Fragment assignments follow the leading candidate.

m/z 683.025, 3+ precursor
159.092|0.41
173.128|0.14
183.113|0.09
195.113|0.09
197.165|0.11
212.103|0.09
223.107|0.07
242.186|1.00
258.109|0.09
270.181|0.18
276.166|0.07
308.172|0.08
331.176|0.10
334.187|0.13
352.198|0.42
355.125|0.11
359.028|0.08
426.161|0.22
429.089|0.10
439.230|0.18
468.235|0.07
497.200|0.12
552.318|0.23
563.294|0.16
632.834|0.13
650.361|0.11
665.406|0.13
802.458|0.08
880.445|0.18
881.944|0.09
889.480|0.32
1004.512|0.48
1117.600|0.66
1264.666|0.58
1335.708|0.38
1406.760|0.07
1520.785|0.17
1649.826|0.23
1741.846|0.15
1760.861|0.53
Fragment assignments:
y2 276.166
y3 439.230
y4 552.318
y5 665.406
y6 802.458
y7 889.480
y8 1004.512
y9 1117.600
y10 1264.666
y10^2 632.834
y11 1335.708
y13 1520.785
y14 1649.826
b2 270.181
y15-17 1760.861
y15-18^2 880.445
a2 242.186
internal QE 258.109
Match: [Carbamidomethyl]-VIQENAAFLDSHIIYTR (about even, 55%)

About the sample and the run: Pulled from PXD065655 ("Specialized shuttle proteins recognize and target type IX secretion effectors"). The sample derives from Flavobacterium johnsoniae. The study asks which PorP/SprF-like shuttle proteins recognize Type B C-terminal domains (CTDs) of type IX secretion substrates in Flavobacterium johnsoniae. Strains producing sfGFP fused to various CTDs, or periplasmic sfGFP as a control, were cross-linked and anti-GFP pull-downs were analysed by label-free quantitative proteomics, with three biological replicates each injected three times. Digest: trypsin. MS instrument: Q Exactive Plus. Where isotope peaks gave a fragment's charge, it was converted to its singly charged m/z.